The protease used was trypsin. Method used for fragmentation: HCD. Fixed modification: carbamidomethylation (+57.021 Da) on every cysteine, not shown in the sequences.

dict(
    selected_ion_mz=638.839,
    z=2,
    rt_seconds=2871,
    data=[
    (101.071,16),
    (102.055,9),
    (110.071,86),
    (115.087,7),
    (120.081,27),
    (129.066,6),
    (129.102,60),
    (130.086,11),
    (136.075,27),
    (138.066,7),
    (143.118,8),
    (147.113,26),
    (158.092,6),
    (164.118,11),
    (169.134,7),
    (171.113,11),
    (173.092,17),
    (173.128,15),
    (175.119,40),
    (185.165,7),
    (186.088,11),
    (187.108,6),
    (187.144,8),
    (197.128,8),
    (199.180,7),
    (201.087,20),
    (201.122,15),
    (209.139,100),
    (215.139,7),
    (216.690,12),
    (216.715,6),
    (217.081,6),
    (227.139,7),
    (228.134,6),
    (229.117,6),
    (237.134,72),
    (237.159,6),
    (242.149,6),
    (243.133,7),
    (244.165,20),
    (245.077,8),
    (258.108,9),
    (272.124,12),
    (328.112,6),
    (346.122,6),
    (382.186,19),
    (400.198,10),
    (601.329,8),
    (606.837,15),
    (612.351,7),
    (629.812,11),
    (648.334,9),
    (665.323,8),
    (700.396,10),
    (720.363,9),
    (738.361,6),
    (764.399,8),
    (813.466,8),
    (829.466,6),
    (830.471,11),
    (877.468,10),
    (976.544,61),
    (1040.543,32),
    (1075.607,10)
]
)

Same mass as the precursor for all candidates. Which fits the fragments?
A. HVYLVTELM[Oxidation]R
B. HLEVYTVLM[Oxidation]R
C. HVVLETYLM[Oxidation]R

Selected: A, HVYLVTELM[Oxidation]R. Matched ions (b and y): 8 for A, 1 for B and 3 for C.

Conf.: very strong
Interpreted peaks: y1 at 175.119, y5 at 665.323, y6 at 764.399, y7 at 877.468, y8 at 1040.543, b2 at 237.134, b3 at 400.198, b5 at 612.351, y1-NH3 at 158.092, y5-CH4SO at 601.329, y6-CH4SO at 700.396, y8-CH4SO at 976.544, y9-CH4SO at 1075.607, b3-H2O at 382.186, a2 at 209.139, parent-CH4SO²⁺ at 606.837, int(VT-CO) at 173.128, int(VT) at 201.122, int(EL-CO) at 215.139, int(EL) at 243.133, imm. E at 102.055, imm. H at 110.071, imm. Y at 136.075